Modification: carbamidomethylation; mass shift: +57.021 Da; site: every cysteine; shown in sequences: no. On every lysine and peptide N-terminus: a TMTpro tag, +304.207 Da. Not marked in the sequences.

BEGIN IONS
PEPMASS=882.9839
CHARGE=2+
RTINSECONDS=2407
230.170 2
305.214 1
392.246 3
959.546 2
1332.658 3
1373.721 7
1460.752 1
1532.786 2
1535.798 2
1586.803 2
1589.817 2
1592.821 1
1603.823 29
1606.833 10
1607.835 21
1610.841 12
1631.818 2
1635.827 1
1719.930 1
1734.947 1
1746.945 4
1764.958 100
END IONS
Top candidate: SPSTESQLASK with a sodium ion in place of a proton (+21.982 Da); the site is not settled
Probability: 40%
Competing matches: n/a
Peak labels: cleaved tag 305.21, b1 392.25, y10 1373.72, prec 1764.96

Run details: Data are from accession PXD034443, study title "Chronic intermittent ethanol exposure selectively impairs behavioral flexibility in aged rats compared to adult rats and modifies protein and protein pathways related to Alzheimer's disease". Sample origin: Rattus norvegicus. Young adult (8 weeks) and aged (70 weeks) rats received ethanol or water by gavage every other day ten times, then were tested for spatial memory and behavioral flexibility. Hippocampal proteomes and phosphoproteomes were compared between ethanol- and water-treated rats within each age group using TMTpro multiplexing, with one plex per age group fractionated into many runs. Recorded for this sample: material: hippocampus; time: young adult (8 weeks old at start); tmt mix: ethanol gavage and water gavage rats; fraction: 24. Protein digestion was performed with trypsin. Acquisition was done on Q Exactive HF.